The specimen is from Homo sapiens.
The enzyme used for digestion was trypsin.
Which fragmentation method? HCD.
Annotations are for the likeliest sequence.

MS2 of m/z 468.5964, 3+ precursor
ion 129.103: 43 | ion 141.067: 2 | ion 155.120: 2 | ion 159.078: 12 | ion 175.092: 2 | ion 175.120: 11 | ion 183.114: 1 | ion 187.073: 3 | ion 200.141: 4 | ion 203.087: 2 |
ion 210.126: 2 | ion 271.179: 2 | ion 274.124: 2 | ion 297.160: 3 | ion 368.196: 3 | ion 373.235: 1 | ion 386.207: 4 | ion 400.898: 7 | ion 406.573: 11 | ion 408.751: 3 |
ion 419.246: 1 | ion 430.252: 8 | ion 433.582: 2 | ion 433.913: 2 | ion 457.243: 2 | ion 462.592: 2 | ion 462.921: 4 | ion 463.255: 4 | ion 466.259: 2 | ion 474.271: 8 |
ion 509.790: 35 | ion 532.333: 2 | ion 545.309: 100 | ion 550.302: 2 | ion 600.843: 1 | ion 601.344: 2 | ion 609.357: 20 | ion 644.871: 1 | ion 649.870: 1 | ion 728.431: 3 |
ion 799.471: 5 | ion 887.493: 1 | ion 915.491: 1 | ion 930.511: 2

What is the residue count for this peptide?
The peptide has 13 residues.

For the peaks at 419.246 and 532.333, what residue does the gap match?
Observed difference: 113.087. Matching residue: leucine or isoleucine (L/I). Residue mass: 113.084.

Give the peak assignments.
175.120 y1 +R
419.246 y3 +MI
210.126 y3++
532.333 y4 +L
373.235 y6++ +GR
408.751 y7++ +A
474.271 y8++ +M
509.790 y9++ +A
545.309 y10++ +A
609.357 y11++ +K
406.573 y11+++
644.871 y12++ +A
430.252 y12+++
187.073 b2 +DA
386.207 b4 +KA
457.243 b5 +A
271.179 y2-NH3
728.431 y6-NH3
799.471 y7-NH3
930.511 y8-NH3
600.843 y11-NH3++
297.160 b3-H2O
368.196 b4-H2O
159.078 a2
462.592 precursor-H2O+++
462.921 precursor-NH3+++
175.092 AM-CO internal
200.141 AK internal
203.087 AM internal
274.124 AAM internal
463.255 precursor-NH3+++ M+1
601.344 y11-NH3++ M+1

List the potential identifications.
  DAKAAMAGRLMIR	0.99